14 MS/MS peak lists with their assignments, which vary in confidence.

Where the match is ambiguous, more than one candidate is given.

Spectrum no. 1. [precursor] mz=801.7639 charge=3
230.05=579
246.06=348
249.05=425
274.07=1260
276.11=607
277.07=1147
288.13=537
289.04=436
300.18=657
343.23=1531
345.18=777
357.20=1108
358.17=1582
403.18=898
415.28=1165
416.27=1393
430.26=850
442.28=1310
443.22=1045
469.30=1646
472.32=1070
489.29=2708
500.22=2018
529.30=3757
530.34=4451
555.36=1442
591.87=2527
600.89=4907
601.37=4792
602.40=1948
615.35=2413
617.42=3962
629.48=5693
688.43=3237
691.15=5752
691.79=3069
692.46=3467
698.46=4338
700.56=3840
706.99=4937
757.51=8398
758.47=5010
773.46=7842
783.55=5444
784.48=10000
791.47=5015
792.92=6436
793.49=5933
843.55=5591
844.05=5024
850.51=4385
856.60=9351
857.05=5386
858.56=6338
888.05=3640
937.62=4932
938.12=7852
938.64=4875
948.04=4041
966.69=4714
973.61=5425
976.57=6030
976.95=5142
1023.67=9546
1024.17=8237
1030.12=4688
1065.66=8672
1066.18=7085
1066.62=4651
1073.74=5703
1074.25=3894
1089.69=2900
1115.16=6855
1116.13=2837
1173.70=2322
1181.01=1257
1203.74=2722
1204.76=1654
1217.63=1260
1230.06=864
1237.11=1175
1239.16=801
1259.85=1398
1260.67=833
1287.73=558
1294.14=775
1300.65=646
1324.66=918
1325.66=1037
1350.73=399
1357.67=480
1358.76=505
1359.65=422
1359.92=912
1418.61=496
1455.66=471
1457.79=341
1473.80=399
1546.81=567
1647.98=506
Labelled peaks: 274.07 y2 +VR, 345.18 y3 +A, 416.27 y4 +A, 530.34 y5 +N, 629.48 y6 +V, 700.56 y7 +A, 757.51 y8 +G, 858.56 y9 +T, 600.89 y12++ +RGE, 706.99 y14++ +LV, 856.60 y17++ +VTV, 966.69 y19++ +GY, 1023.67 y21++ +GG, 358.17 b3 +(-17.03)-QFV, 415.28 b4 +G, 472.32 b5 +G, 529.30 b6 +G, 692.46 b7 +Y, 791.47 b8 +V, 1203.74 b12, 1359.92 b13 +R, 888.05 b18++, 937.62 b19++ +V, 1030.12 b21++ +NA, 1065.66 b22++ +A, 1115.16 b23++ +V, 591.87 y12-H2O++, 773.46 b15++ or b8-H2O, 758.47 y8 iso1, 1204.76 b12 iso1
What it could be:
1) (-17.03)-QFVGGGYVTVLVRGETGAVNAAVR 99%
PTMs: cyclisation to pyroglutamate on the N-terminus | Cleavages seen: 18 of 23 | Residues whose order the peaks leave open: Q1-V3, T9-V10, L11-V12, G14-E15

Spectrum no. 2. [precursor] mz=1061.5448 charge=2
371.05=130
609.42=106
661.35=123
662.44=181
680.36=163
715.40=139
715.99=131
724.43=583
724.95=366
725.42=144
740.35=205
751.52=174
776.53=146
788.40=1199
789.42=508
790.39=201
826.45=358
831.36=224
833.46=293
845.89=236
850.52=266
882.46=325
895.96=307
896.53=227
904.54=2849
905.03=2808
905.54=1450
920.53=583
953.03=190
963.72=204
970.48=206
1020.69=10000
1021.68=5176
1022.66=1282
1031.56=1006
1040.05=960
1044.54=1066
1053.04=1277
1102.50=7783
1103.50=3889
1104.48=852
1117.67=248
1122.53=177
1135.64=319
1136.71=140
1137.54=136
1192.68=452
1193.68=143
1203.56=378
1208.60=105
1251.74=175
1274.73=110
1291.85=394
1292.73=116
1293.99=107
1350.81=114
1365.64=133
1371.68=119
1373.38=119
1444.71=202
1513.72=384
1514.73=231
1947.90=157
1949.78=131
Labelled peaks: 609.42 y5, 751.52 y7 +AA, 850.52 y8 +V, 963.72 y9 +L, 1020.69 y10 +G, 1135.64 y11 +D, 1192.68 y12 +G, 1291.85 y13 +V, 724.43 y14++ +R, 904.54 y17++ +AC(+57.02)E, 831.36 b8, 1102.50 b11 +VGD, 1371.68 b14 +GLV, 1513.72 b16 +AA, 882.46 b18++ +HI, 662.44 y6-H2O, 833.46 y8-NH3, 1117.67 y11-H2O, 970.48 b10-NH3, 1021.68 y10 iso1, 1103.50 b11 iso1, 1136.71 y11 iso1, 1193.68 y12 iso1, 1292.73 y13 iso1, 1514.73 b16 iso1
What it could be:
1) AGADAC(+57.02)ERVGDGLVAAHIIAR 99%
PTMs: carbamidomethylation on C6 | Cleavages seen: 11 of 20 | Residues whose order the peaks leave open: A1-D4, A5-E7, H17-I18, I19-R21

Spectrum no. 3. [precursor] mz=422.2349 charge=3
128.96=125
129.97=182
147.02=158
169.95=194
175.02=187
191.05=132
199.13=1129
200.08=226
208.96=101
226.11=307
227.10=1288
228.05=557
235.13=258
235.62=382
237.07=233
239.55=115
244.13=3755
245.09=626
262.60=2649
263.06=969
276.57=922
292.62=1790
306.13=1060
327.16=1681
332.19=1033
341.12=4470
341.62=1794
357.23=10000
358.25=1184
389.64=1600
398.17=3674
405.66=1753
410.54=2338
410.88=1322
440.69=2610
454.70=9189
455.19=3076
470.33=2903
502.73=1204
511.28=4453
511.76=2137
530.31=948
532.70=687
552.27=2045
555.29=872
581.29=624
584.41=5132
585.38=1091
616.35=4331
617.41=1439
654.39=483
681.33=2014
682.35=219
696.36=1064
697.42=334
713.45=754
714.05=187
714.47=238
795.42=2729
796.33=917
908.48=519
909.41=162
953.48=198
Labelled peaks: 244.13 y2 +PK, 357.23 y3 +L, 470.33 y4 +I, 235.62 y4++, 584.41 y5 +N, 292.62 y5++, 713.45 y6 +E, 237.07 b2 +VH, 552.27 b5 +SEV, 276.57 b5++, 681.33 b6 +E, 341.12 b6++, 398.17 b7++ +N, 908.48 b8 +I, 454.70 b8++, 511.28 b9++ +L, 226.11 y2-H2O, 696.36 y6-NH3, 306.13 b3-H2O, 332.19 b6-H2O++, 227.10 y2-NH3 or b4++, 502.73 b9-NH3++ or b9-H2O++, 795.42 b7 or y7-NH3, 358.25 y3 iso1, 585.38 y5 iso1, 682.35 b6 iso1, 697.42 y6-NH3 iso1, 909.41 b8 iso1
What it could be:
1) VHSEVENILPK 99%
PTMs: none | Cleavages seen: 6 of 10 | Residues whose order the peaks leave open: V1-H2, S3-V5, P10-K11

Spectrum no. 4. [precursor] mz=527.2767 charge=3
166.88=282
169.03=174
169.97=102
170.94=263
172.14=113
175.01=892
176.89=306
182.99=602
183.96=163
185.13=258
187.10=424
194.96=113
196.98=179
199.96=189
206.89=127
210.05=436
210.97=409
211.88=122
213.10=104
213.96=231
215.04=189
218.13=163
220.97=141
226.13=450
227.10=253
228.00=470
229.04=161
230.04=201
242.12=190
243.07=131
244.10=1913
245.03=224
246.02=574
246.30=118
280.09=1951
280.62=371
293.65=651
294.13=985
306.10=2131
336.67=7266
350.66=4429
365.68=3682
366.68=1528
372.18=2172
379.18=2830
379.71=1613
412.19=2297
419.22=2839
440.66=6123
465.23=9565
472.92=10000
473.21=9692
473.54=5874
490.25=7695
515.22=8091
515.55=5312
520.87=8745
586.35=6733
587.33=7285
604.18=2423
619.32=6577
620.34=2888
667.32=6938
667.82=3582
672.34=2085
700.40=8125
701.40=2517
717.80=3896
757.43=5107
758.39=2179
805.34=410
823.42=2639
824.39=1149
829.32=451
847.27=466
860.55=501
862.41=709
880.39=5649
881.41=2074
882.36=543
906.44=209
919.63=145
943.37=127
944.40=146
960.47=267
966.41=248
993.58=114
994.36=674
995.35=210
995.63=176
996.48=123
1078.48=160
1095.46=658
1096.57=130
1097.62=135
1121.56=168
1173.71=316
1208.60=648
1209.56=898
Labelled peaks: 823.42 y7, 412.19 y7++, 880.39 y8 +G, 440.66 y8++, 667.32 y12++, 490.25 b4, 700.40 b6 +IP, 350.66 b6++, 757.43 b7 +G, 379.18 b7++, 717.80 b13++, 473.21 b4-NH3, 306.10 a3, 672.34 a6, 701.40 b6 iso1, 758.39 b7 iso1, 824.39 y7 iso1, 881.41 y8 iso1
What it could be:
1) DMSRIPGLFTDTVK 85%
PTMs: none | Cleavages seen: 5 of 13 | Residues whose order the peaks leave open: D1-M2, S3-R4, I5-P6, L8-V13

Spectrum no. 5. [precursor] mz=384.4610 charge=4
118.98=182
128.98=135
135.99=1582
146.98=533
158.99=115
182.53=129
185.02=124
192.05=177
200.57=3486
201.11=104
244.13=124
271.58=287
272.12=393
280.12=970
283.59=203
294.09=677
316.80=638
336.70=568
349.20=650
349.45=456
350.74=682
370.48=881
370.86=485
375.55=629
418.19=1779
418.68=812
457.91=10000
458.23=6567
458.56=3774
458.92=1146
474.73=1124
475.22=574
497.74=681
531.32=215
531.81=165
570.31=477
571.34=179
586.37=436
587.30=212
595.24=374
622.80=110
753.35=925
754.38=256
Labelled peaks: 146.98 y1 +K, 458.23 y4 +ITP, 294.09 y5++ +E, 474.73 b9++
What it could be:
1) (-17.03)-QQVGEPLRGEITPK 85%
PTMs: cyclisation to pyroglutamate on the N-terminus | Cleavages seen: 3 of 13 | Residues whose order the peaks leave open: Q1-G9, I11-P13

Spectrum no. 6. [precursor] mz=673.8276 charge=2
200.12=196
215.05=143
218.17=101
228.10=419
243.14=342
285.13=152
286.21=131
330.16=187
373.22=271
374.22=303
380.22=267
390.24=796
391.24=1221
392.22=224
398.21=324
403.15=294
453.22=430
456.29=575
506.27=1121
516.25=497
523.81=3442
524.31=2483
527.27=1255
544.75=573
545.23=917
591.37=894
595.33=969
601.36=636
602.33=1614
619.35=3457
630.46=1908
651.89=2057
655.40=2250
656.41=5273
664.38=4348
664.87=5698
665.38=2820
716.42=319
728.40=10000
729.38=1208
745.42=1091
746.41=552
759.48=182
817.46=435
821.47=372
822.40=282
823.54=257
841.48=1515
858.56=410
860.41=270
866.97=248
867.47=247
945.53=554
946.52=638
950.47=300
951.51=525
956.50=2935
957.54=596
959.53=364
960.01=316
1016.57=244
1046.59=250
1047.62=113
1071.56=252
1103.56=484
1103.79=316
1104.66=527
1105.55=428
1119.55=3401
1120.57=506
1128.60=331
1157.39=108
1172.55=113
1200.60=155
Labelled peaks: 728.40 y6, 841.48 y7 +L, 956.50 y8 +D, 1119.55 y9 +Y, 228.10 b2 +NL, 391.24 b3 +Y, 506.27 b4 +D, 619.35 b5 +L, 716.42 b6 +P, 1071.56 b9 +PEE, 1200.60 b10 +E, 516.25 y4-H2O, 373.22 b3-H2O, 374.22 b3-NH3, 601.36 b5-H2O, 602.33 b5-NH3, 591.37 a5, 664.87 parent-H2O++, 392.22 b3 iso1, 729.38 y6 iso1, 957.54 y8 iso1, 1120.57 y9 iso1
What it could be:
1) NLYDLPPEEEK 99%
PTMs: none | Cleavages seen: 7 of 10 | Residues whose order the peaks leave open: N1-L2, P7-E9

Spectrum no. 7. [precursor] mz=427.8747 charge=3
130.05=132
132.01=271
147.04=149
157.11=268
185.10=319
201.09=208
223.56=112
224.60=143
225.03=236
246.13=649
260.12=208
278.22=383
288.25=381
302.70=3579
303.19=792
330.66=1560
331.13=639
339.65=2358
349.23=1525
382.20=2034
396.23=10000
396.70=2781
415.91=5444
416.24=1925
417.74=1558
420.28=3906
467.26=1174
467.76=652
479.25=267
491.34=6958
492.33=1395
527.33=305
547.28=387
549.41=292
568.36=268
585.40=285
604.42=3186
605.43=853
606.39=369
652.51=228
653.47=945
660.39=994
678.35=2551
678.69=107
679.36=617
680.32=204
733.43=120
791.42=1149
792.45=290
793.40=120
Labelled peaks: 303.19 y2 +RK, 467.76 y9++, 201.09 b2 +EA, 382.20 b8++
What it could be:
1) EAM(+15.99)GIASSTDRK 90%
PTMs: oxidation on M3 | Cleavages seen: 4 of 11 | Residues whose order the peaks leave open: E1-A2, G4-S8, T9-D10, R11-K12

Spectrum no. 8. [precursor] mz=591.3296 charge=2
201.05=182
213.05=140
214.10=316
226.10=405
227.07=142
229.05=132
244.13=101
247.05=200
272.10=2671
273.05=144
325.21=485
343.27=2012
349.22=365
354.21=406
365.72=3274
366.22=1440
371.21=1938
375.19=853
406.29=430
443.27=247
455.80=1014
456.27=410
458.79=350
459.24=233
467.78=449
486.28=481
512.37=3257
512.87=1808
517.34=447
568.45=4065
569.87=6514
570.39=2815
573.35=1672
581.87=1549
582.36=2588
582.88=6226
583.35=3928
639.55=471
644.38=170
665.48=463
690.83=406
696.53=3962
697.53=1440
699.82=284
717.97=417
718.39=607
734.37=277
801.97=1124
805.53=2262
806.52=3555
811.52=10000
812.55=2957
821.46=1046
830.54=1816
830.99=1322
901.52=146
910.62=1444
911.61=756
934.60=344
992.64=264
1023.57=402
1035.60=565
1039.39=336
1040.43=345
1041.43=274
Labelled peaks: nothing assigned
What it could be: no reliable match

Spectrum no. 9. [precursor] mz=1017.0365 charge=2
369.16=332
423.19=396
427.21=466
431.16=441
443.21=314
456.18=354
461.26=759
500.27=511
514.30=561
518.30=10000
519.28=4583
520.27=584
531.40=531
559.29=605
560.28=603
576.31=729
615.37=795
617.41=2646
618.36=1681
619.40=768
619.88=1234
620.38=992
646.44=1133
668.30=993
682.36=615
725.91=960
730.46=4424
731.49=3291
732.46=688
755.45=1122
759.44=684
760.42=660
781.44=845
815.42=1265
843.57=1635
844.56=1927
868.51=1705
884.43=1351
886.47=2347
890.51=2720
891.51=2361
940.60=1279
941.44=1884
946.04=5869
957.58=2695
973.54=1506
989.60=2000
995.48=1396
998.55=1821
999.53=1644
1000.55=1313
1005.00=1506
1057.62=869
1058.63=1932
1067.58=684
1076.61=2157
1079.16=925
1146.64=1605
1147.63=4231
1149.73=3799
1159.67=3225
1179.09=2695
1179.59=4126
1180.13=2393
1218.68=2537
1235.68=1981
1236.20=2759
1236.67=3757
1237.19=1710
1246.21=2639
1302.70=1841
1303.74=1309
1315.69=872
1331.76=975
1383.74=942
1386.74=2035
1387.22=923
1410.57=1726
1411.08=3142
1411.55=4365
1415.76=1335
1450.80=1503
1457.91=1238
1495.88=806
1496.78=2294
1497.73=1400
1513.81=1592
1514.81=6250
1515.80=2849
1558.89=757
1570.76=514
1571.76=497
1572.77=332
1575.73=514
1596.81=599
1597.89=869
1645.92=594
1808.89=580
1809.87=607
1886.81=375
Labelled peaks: nothing assigned
What it could be: none found

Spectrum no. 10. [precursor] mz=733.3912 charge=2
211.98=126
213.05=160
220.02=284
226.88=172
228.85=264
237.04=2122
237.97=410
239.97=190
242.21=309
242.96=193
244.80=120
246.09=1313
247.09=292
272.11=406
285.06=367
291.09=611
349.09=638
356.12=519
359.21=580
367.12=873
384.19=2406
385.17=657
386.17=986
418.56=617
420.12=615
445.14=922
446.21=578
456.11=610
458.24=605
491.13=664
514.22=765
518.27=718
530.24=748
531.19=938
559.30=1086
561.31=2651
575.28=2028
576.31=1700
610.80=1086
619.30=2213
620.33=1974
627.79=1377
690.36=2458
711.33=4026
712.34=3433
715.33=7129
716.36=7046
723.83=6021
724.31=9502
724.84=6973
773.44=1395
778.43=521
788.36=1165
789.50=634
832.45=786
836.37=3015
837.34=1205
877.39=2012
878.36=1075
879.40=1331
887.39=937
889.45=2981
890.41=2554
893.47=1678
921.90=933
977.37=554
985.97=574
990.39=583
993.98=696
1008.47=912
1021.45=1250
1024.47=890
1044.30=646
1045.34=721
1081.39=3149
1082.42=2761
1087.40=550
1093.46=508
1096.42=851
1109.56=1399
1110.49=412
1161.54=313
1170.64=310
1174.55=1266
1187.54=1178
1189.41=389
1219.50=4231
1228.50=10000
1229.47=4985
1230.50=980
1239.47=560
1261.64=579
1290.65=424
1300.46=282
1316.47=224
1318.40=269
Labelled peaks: nothing assigned
What it could be: no reliable match

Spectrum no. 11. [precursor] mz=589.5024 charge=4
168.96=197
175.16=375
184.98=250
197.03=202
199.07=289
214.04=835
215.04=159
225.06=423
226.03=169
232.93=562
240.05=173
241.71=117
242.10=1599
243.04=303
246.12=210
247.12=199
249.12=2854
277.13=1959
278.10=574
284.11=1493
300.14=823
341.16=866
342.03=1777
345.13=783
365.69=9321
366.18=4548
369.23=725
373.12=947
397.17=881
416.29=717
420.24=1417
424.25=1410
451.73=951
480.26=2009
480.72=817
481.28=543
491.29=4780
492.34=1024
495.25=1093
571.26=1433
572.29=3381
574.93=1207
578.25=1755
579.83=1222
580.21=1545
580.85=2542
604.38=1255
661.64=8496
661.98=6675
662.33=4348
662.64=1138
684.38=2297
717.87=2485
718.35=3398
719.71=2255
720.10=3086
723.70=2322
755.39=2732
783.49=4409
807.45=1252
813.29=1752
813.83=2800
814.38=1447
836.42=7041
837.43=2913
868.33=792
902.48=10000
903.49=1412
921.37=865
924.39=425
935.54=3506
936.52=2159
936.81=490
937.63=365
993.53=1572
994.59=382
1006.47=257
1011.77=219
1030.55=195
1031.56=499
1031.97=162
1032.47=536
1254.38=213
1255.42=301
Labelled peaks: nothing assigned
What it could be: unknown

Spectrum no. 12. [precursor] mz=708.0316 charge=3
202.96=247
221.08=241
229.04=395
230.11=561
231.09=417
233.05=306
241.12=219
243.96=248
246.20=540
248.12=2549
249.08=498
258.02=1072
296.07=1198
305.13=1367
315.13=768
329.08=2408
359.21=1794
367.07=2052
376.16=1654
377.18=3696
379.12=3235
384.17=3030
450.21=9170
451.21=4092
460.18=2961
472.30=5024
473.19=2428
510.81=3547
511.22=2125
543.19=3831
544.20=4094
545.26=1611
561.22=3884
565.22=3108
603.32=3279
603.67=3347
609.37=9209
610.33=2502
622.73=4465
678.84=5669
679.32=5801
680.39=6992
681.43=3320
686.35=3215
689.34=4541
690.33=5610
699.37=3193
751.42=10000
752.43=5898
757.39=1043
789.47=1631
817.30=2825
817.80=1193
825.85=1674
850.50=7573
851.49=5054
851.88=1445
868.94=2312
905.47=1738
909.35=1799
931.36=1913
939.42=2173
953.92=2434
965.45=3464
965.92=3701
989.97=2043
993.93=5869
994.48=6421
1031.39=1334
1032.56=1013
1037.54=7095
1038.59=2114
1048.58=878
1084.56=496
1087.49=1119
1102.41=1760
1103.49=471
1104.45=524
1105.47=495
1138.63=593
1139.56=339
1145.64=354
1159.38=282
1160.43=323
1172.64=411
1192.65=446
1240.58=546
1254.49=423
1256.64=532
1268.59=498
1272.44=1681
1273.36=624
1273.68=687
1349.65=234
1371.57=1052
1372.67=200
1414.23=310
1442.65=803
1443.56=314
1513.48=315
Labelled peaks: 246.20 y2 +AR, 359.21 y3 +I, 472.30 y4 +I, 609.37 y5 +H, 305.13 y5++, 680.39 y6 +A, 751.42 y7 +A, 376.16 y7++, 850.50 y8 +V, 510.81 y10++ +GL, 1192.65 y12 +GD, 868.94 y16++, 603.67 y17+++ +A, 315.13 b4, 1102.41 b11, 1159.38 b12 +G, 1272.44 b13 +L, 1371.57 b14 +V, 686.35 b14++, 1442.65 b15 +A, 757.39 b16++ +A, 825.85 b17++ +H, 939.42 b19++ +II, 229.04 y2-NH3, 1254.49 b13-H2O, 965.45 b20-H2O++, 817.30 b17-NH3++ or b17-H2O++, 610.33 y5 iso1, 681.43 y6 iso1, 752.43 y7 iso1, 851.49 y8 iso1, 1103.49 b11 iso1, 1273.36 b13 iso1, 1372.67 b14 iso1, 1443.56 b15 iso1
What it could be:
1) AGADAC(+57.02)ERVGDGLVAAHIIAR 99%
PTMs: carbamidomethylation on C6 | Cleavages seen: 12 of 20 | Residues whose order the peaks leave open: A1-D4, C6-V9, G10-D11, A20-R21

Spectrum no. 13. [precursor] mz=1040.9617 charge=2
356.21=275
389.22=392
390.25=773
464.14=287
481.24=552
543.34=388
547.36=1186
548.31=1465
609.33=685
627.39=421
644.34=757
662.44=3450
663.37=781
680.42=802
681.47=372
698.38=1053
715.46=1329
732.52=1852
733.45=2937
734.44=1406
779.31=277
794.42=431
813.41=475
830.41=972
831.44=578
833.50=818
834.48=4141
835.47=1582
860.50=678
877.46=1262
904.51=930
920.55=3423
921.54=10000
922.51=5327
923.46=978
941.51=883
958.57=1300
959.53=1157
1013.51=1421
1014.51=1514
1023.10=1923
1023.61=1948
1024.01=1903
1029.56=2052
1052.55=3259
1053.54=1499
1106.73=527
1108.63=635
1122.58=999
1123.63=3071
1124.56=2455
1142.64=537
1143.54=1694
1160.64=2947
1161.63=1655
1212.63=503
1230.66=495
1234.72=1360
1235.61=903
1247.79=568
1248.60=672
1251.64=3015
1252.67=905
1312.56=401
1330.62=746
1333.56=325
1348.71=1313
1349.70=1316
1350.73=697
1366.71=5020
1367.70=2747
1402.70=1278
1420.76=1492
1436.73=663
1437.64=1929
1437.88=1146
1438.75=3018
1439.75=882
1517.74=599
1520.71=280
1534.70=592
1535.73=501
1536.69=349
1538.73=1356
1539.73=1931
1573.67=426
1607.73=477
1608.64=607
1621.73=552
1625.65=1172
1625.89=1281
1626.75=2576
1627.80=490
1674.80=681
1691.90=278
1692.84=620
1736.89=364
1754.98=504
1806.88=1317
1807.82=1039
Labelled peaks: 1052.55 y9, 1366.71 y12 +PGC(+57.02), 1626.75 y14 +EM, 941.51 y16++ +RV, 715.46 b7, 1029.56 b10 +PGC(+57.02), 834.48 y7-H2O, 1348.71 y12-H2O, 1349.70 y12-NH3, 1608.64 y14-H2O, 698.38 b7-NH3, 794.42 b8-H2O, 835.47 y7-H2O iso1, 1053.54 y9 iso1, 1350.73 y12-NH3 iso1, 1367.70 y12 iso1, 1627.80 y14 iso1
What it could be:
1) AGARVEMPGC(+57.02)SLC(+57.02)M(+15.99)GNQAR 70%

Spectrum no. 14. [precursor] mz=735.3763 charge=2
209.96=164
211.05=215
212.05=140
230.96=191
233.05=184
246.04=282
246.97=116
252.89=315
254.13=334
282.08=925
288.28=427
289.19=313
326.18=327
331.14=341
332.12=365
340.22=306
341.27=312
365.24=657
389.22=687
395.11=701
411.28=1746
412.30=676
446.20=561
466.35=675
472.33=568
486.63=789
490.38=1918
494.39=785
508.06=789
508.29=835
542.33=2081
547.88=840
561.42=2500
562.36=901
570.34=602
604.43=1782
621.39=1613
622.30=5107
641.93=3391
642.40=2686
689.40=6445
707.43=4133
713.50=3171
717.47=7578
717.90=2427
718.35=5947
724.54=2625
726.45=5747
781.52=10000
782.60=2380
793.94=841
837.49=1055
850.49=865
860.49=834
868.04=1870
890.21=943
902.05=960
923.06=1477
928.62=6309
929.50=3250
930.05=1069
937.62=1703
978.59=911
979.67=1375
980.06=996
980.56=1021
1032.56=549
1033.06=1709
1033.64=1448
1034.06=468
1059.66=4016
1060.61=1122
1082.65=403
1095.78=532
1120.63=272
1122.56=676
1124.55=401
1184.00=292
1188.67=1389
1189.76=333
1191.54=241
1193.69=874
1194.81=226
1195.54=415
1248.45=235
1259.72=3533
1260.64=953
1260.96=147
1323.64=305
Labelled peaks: 246.04 y2 +VK, 490.38 y4 +DE, 561.42 y5 +A, 340.22 b3 +HTT, 1323.64 b11, 472.33 y4-H2O, 211.05 a2, 726.45 parent-H2O++, 562.36 y5 iso1
What it could be:
1) HTTQRREADEVK 35%

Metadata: Proteins were digested with trypsin. The mass spectrometer used for acquisition was LTQ Orbitrap Elite. Fragment masses are of low resolution, good to about 0.5 m/z.